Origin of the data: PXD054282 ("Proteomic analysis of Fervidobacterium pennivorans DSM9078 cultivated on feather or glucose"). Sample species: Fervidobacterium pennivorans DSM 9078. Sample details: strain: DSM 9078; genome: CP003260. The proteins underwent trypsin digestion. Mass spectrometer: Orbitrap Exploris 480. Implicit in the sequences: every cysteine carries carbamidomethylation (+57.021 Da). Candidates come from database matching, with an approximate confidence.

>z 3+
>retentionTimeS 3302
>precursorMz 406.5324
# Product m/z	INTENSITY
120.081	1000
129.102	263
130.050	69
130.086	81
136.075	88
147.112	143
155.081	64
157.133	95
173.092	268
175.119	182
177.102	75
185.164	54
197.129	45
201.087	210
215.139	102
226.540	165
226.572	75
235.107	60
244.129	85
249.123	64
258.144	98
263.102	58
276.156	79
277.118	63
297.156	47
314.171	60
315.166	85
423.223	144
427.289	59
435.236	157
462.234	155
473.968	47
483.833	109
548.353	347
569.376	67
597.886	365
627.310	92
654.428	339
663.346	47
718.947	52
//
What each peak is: 147.112: y1+, 276.156: y2+, 423.223: y3+, 627.310: y5+, 315.166: b3+, 462.234: b4+, 129.102: y1-H2O+, 130.086: y1-NH3+, 258.144: y2-H2O+, 297.156: b3-H2O+, 120.081: imm(F)
Best candidate: KGEFEGFFEK
Certainty: 99%
Modified residues: none
Calculated mass: 1216.5764 Da
Taxon: Fervidobacterium pennivorans
Precursor neutral mass: 1216.575 Da
Residues the ladder does not order: K1-E3, G6-F7